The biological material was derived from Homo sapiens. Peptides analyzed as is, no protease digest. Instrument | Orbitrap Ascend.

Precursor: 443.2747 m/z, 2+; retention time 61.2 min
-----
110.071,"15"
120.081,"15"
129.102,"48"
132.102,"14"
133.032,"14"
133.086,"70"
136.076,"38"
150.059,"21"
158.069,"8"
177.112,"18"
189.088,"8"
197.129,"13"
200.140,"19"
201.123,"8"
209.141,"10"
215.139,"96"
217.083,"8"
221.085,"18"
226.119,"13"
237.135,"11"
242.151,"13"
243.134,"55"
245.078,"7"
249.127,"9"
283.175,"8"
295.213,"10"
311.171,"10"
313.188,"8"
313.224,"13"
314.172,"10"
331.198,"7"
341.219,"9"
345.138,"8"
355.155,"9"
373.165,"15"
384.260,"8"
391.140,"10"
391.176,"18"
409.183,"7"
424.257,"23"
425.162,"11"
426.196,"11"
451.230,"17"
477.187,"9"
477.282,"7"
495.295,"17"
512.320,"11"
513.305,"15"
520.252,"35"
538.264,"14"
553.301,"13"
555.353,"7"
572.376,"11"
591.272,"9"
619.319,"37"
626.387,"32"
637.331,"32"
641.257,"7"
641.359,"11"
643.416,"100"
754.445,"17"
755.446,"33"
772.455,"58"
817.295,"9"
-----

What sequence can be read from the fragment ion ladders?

At charge 2+, a precursor m/z of 443.2747 gives a neutral mass of 884.535 Da.

From the C-terminus, the y series, with water plus one proton (19.018) as its origin:
y1 132.102: +113.084 = L/I
y3 331.198: +199.096 = perhaps A + Q (order unknown)
y5 572.376: +241.178 = perhaps K + L/I (order unknown)
y6 643.416: +71.040 = A
y7 772.455: +129.039 = E
Gap from the last y ion to MH+: 113.09 = L/I

b ladder, read from the N-terminal end, beginning with a proton (1.007):
b2 243.134: +242.127 = perhaps E + L/I, or K + N (order unknown)
b3 314.172: +71.038 = A
b5 555.353: +241.181 = perhaps K + L/I (order unknown)
b6 626.387: +71.034 = A
b7 754.445: +128.058 = Q
Taking water and the last b ion from MH+ leaves 113.09 = L/I

These steps get as far as LEA[241.181 Da]AQL, leaving the gaps open. I and L are not distinguished.

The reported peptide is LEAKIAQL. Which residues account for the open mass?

KI weighs 241.179, for the gap of 241.181.
The peptide's calculated mass is 884.533 Da.

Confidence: confident
Identified fragments: 132.102 (y1); 331.198 (y3); 572.376 (y5); 643.416 (y6); 772.455 (y7); 243.134 (b2); 314.172 (b3); 555.353 (b5); 626.387 (b6); 754.445 (b7); 242.151 (y2-H2O); 313.188 (y3-H2O); 424.257 (b4-H2O); 215.139 (a2); 313.224 (internal AKI); 384.260 (internal AKIA)